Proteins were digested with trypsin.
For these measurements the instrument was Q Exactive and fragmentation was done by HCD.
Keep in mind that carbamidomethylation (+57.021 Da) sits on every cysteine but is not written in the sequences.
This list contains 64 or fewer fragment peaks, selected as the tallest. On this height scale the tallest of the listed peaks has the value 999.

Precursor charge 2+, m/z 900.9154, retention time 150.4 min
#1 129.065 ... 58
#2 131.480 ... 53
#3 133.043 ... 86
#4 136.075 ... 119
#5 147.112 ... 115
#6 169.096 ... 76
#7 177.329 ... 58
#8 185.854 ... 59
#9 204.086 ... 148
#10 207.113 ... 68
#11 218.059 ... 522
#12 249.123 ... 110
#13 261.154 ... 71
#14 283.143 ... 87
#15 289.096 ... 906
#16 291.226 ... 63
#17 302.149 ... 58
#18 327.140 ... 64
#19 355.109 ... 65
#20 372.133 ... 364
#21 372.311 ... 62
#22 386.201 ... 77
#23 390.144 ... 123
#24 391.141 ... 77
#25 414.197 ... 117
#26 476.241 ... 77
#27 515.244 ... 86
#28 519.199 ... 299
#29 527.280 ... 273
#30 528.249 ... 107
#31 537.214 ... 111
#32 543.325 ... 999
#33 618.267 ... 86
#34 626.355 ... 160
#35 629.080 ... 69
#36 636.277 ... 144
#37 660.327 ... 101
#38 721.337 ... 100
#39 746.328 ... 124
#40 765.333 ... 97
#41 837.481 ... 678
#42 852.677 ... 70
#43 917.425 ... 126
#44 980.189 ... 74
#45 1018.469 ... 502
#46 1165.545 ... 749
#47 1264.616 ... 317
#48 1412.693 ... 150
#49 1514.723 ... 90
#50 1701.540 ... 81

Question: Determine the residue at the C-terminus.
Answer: K, that is, lysine.

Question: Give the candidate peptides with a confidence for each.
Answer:
* CGATFVFTQEQQQEK (confidence 99%)

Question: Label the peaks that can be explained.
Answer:
  129.065 GA internal
  133.043 a1
  147.112 y1
  218.059 b2
  249.123 TF internal
  289.096 b3
  372.133 b4-H2O
  386.201 y3-H2O
  390.144 b4
  515.244 y4-NH3
  519.199 b5-H2O
  537.214 b5
  618.267 b6-H2O
  636.277 b6
  660.327 y5
  765.333 b7-H2O
  917.425 y7
  1018.469 y8
  1165.545 y9
  1264.616 y10

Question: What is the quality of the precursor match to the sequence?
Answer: The m/z calculates to 900.9147, so the error is +0.8 ppm.

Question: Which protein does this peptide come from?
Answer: Ubiquitin-like domain-containing protein (TRIADDRAFT_35406, B3RJY2, Trichoplax adhaerens), residues 141 to 155.

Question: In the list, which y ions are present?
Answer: y1, y5, y7, y8, y9 and y10.

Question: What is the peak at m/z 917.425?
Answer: You are looking at y7 at m/z 917.425, which corresponds to the last 7 residues (QEQQQEK), charge 1+.